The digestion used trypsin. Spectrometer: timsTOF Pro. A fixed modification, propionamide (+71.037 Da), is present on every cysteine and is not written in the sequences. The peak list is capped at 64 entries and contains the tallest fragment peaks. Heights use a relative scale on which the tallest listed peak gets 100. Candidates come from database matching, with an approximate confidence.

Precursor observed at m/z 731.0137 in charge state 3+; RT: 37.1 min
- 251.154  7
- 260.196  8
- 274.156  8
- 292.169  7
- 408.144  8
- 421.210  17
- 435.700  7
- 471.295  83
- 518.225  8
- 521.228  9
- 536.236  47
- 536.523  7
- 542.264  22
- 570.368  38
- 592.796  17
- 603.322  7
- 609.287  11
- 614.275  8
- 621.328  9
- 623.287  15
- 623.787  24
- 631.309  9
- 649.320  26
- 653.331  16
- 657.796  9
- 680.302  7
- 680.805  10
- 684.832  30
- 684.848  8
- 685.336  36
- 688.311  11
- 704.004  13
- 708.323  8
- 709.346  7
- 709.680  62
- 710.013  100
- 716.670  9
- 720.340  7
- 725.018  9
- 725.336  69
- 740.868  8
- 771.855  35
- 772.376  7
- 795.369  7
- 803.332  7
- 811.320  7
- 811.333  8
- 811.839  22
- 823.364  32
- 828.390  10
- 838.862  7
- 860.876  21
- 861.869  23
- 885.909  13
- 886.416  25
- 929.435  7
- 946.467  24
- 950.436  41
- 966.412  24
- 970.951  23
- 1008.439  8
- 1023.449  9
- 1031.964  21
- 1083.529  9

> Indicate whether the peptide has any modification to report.
Yes, it bears oxidation on M12.

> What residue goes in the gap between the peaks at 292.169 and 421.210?
A residue mass of 129.043, that of glutamate (E), matches the observed gap of 129.041.

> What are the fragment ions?
precursor-CH4SO(3+)+i at 710.013, y4 at 471.295, precursor-NH3(3+) at 725.336, precursor-CH4SO(3+) at 709.680, b4 at 536.236, y16(2+) at 950.436, y5 at 570.368, y12(2+)+i at 685.336, y13(2+) at 771.855, b6 at 823.364, y12(2+) at 684.832, b5 at 649.320, y15(2+)+i at 886.416, y8 at 946.467, b16(2+) at 966.412, y9(2+) at 542.264, y17(2+) at 1031.964, b14(2+) at 860.876, b3 at 421.210, y10(2+) at 592.796, b10(2+) at 623.287, y15(2+) at 885.909, y17(3+) at 688.311, b11(2+)+i at 680.805, y14(2+) at 828.390, b5-H2O at 631.309, a5 at 621.328, y9 at 1083.529, int. YEDI at 521.228, precursor-H2O(3+) at 725.018, y17-NH3(2+) at 1023.449, b10-H2O(2+) at 614.275, b13(2+) at 811.333, b4-H2O at 518.225, b2-H2O at 274.156, y2 at 260.196, int. YED at 408.144, b11(2+) at 680.302, y8-NH3 at 929.435, a6 at 795.369, b2 at 292.169

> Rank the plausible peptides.
KYEDICPSTHNM[+15.9949]DVPNIK - near certain, 99%